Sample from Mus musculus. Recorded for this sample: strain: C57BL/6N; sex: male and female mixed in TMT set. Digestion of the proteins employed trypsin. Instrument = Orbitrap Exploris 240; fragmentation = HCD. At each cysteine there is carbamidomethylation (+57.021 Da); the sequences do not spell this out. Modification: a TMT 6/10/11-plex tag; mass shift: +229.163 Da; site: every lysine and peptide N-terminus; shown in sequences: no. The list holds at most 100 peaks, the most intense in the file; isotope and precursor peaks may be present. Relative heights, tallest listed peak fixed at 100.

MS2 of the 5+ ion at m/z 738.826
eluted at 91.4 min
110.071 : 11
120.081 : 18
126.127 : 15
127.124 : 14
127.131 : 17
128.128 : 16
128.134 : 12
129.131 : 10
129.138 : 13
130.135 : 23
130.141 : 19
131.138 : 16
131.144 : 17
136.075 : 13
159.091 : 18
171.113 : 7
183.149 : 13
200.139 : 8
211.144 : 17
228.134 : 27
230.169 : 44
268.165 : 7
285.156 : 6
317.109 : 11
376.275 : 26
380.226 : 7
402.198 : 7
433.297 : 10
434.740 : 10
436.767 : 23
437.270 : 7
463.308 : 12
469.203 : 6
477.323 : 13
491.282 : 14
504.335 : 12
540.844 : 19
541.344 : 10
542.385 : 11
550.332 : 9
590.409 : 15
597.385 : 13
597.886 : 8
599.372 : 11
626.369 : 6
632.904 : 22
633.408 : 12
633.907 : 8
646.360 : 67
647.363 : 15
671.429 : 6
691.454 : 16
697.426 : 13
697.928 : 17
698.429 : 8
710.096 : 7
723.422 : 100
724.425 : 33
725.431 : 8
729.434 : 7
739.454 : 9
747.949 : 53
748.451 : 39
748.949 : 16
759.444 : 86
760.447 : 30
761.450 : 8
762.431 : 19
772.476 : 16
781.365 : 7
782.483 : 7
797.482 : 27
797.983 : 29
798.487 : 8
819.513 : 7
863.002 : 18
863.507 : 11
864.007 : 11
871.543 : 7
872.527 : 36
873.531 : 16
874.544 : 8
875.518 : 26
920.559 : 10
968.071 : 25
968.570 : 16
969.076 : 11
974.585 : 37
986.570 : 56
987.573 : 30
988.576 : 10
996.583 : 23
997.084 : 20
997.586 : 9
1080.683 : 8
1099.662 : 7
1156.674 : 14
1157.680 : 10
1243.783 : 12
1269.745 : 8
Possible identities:
* SITDIINIGIGGSDLGPLMVTEALKPYSK [99%]
Modified residues: only the fixed ones
Formula: C158[13C]12H284N35[15N]3O49S
Monoisotopic mass: 3689.0934 Da
Matched intensity: 78%
Cleavages seen: 19 of 28
Order not fixed by the main ion series: S1-D4, I10-L15, P17-L18
Matched peaks:
m/z 376.275: y1 +K
m/z 463.308: y2 +S
m/z 626.369: y3 +Y
m/z 723.422: y4 +P
m/z 1080.683: y5 +K
m/z 540.844: y5^2
m/z 597.385: y6^2 +L
m/z 632.904: y7^2 +A
m/z 697.426: y8^2 +E
m/z 747.949: y9^2 +T
m/z 797.482: y10^2 +V
m/z 863.002: y11^2 +M
m/z 968.071: y13^2 +PL
m/z 996.583: y14^2 +G
m/z 646.360: b4
m/z 759.444: b5 +I
m/z 872.527: b6 +I
m/z 986.570: b7 +N
m/z 1099.662: b8 +I
m/z 1156.674: b9 +G
m/z 171.113: internal IG
m/z 183.149: internal PL-CO
m/z 200.139: internal IN-CO
m/z 211.144: internal PL
m/z 228.134: internal IN
m/z 268.165: internal LGP
m/z 285.156: internal NIG
m/z 317.109: internal GGSD
m/z 542.385: internal ALK
m/z 671.429: internal EALK
m/z 136.075: Y immonium
m/z 230.169: intact tag
m/z 126.127: tag reporter
m/z 127.124: tag reporter
m/z 127.131: tag reporter
m/z 128.128: tag reporter
m/z 128.134: tag reporter
m/z 129.131: tag reporter
m/z 129.138: tag reporter
m/z 130.135: tag reporter
m/z 130.141: tag reporter
m/z 131.138: tag reporter
m/z 131.144: tag reporter
m/z 541.344: y5^2 isotope
m/z 597.886: y6^2 isotope
m/z 633.408: y7^2 isotope
m/z 633.907: y7^2 2nd isotope
m/z 647.363: b4 isotope
m/z 697.928: y8^2 isotope
m/z 698.429: y8^2 2nd isotope
m/z 724.425: y4 isotope
m/z 725.431: y4 2nd isotope
m/z 748.451: y9^2 isotope
m/z 748.949: y9^2 2nd isotope
m/z 760.447: b5 isotope
m/z 761.450: b5 2nd isotope
m/z 797.983: y10^2 isotope
m/z 798.487: y10^2 2nd isotope
m/z 863.507: y11^2 isotope
m/z 864.007: y11^2 2nd isotope
m/z 873.531: b6 isotope
m/z 968.570: y13^2 isotope
m/z 969.076: y13^2 2nd isotope
m/z 987.573: b7 isotope
m/z 988.576: b7 2nd isotope
m/z 997.084: y14^2 isotope
m/z 997.586: y14^2 2nd isotope
m/z 1157.680: b9 isotope
Further peaks fit a co-eluting peptide: GALQYLVPILTQTLTK, 3+, precursor 739.79. Ions: y2 477.323, y3 590.409, b4 599.372, y4 691.454, b5 762.431, y5 819.513, b6 875.518, y6 920.559, b7 974.585, y9 1243.783